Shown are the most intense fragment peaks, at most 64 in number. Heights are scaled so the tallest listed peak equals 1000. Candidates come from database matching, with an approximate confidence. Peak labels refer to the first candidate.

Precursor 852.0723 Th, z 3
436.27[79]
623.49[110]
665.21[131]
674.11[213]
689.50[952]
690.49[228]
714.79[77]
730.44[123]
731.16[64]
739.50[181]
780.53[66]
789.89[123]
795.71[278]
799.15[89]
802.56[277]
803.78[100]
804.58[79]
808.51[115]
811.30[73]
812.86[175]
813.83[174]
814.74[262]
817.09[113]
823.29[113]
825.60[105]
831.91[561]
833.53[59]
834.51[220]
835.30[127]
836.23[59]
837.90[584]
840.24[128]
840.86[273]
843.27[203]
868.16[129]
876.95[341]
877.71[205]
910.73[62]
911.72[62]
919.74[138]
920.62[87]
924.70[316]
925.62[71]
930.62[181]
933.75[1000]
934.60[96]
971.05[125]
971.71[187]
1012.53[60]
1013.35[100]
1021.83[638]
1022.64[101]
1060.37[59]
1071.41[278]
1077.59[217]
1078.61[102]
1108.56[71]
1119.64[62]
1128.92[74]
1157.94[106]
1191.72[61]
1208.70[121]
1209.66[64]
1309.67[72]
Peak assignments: b12^2+ at 623.49; b13^2+ at 674.11; y7 at 689.50; y7 isotope at 690.49; b14-H2O^2+ at 730.44; b14^2+ at 739.50; y22^3+ at 795.71; y8 at 802.56; b15^2+ at 812.86; y23^3+ at 814.74; b9-H2O at 834.51; b16-H2O^2+ at 868.16; b16^2+ at 876.95; y16-H2O^2+ at 911.72; b17-H2O^2+ at 924.70; y9 at 930.62; b17^2+ at 933.75; y17^2+ at 971.05; y18-H2O^2+ at 1012.53; y18^2+ at 1021.83; y19^2+ at 1071.41; y10 at 1077.59; y10 isotope at 1078.61; b11 at 1108.56; y20^2+ at 1128.92; y11-NH3 at 1191.72; y11 at 1208.70; y11 isotope at 1209.66; y12 at 1309.67
Call: IGAGDVTTDQQHTMFQLPFGAAAR plus a sodium ion in place of a proton (+21.982 Da), site not determined
How sure: probable, 90%
Observed mass: 2553.195 Da

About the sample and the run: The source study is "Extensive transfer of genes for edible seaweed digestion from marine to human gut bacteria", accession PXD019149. Species: Bacteroides thetaiotaomicron. The protein sample was treated with trypsin for digestion. Fragmentation by CID; spectra measured on LTQ Orbitrap Classic. MS2 resolution: low (0.5 m/z tolerance).